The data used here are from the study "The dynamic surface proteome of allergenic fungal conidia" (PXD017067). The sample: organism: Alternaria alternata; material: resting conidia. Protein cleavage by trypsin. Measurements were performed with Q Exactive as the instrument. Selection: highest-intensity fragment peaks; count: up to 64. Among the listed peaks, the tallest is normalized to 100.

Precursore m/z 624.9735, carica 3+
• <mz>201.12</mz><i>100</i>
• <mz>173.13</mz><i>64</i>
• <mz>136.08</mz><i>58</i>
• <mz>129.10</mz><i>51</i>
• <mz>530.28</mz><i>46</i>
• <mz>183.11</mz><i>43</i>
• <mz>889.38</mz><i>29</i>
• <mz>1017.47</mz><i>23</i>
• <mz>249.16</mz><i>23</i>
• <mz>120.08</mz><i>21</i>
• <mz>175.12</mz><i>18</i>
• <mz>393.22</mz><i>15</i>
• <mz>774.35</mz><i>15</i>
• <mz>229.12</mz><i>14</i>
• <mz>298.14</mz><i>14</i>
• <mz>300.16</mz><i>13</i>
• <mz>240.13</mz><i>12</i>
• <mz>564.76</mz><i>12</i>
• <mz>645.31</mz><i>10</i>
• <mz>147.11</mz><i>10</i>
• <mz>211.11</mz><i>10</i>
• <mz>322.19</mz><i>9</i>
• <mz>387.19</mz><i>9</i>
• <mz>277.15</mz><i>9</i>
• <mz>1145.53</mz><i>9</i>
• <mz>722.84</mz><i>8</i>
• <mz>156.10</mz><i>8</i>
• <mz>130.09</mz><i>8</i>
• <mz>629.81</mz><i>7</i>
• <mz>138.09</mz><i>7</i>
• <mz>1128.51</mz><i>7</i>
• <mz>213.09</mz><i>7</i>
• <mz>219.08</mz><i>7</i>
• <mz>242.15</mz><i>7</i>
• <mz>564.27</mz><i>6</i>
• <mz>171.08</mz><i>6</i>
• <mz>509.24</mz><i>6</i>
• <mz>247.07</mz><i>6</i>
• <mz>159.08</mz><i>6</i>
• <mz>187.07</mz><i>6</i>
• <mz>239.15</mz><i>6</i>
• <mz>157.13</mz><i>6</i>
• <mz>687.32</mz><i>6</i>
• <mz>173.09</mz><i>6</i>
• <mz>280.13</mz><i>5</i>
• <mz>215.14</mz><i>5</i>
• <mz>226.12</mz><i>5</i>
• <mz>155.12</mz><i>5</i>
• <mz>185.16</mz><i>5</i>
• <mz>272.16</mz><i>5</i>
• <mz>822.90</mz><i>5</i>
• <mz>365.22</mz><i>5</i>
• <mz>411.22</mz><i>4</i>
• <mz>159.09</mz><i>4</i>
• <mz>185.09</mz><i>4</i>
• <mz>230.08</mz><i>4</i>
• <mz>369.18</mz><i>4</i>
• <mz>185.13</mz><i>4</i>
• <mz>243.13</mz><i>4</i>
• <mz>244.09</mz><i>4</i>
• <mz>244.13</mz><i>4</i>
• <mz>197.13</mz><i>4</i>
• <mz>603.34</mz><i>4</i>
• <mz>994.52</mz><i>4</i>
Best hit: EVSLADLQKDEDHAFR (0.99)
Formula: C80H125N23O29; Precursor mass error: -1.4 ppm; From protein: Small ribosomal subunit protein eS1 (RPS1, A0A177DKQ3); Location: 66-81; Precursor neutral mass: 1871.899 Da; Stretches of unproven order: E1-V2, S3-L4
Annotated peaks:
F immonium: 120.08
int. LA-CO: 157.13
int. AD-CO: 159.08
y1: 175.12
int. LA: 185.13
int. AD: 187.07
a2: 201.12
b2-H2O: 211.11
b2: 229.12
int. LQ: 242.15
int. KD: 244.13
int. SLA: 272.16
b3-H2O: 298.14
int. LAD: 300.16
y2: 322.19
int. SLAD: 387.19
y3: 393.22
b4-H2O: 411.22
y8²⁺: 509.24
y4: 530.28
y9-H2O²⁺: 564.27
y9-NH3²⁺: 564.76
y10²⁺: 629.81
y5: 645.31
y11²⁺: 687.32
y12²⁺: 722.84
y6: 774.35
y14²⁺: 822.90
y7: 889.38
y8: 1017.47
y9-NH3: 1128.51
y9: 1145.53